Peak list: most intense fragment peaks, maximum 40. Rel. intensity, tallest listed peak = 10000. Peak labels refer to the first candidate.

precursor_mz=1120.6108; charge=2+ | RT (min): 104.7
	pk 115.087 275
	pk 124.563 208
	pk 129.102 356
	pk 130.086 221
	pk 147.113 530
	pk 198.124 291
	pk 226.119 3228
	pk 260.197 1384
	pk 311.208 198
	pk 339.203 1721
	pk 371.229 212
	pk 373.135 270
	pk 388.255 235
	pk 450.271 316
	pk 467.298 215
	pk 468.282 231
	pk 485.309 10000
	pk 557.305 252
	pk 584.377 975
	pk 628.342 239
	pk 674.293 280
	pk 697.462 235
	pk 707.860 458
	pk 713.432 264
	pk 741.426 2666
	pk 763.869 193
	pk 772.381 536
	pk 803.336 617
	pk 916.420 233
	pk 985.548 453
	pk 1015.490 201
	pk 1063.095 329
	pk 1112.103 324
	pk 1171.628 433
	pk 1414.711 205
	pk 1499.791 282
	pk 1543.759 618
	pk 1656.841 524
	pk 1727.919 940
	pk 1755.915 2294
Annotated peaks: {"y4": 485.31, "internal PQ": 226.12, "b7": 741.43, "b15": 1755.92, "internal PQI": 339.20, "y2": 260.20, "y5": 584.38, "a15": 1727.92, "b13": 1543.76, "internal PFWNEE": 803.34, "b13++": 772.38, "y1": 147.11, "b14": 1656.84, "b12++": 707.86, "b9": 985.55, "b10": 1171.63, "y1-H2O": 129.10, "y18++": 1063.10, "prec-NH3++": 1112.10, "internal PQ-CO": 198.12, "y12": 1499.79, "internal PFWNE": 674.29, "internal NEE": 373.14, "a7": 713.43, "b5": 557.31, "b6": 628.34, "y6": 697.46, "y3": 388.26, "y4-NH3": 468.28, "y1-NH3": 130.09, "y4-H2O": 467.30, "y3-NH3": 371.23, "b12": 1414.71, "b13-NH3++": 763.87}
Sequence: DTIARALPFWNEEIVPQIK
Estimated probability: 99%
Mods: none | Precursor mass error: +3.1 ppm | Explained intensity: 96% | Cleavages seen: 13 of 18 | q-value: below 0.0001 | Taxon: Mus musculus | Order not shown by the fragments: T2-R5, P8-F9, N11-E12

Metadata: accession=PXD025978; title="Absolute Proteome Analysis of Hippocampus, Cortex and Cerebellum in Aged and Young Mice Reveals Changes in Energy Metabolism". The specimen is from Mus musculus. The sample: strain: C57BL/10J; extract: SDS lysate, MED FASP LysC and trypsin digest. Proteins were subjected to digestion with trypsin. The fragmentation method was HCD, and the measurements were made on Q Exactive HF.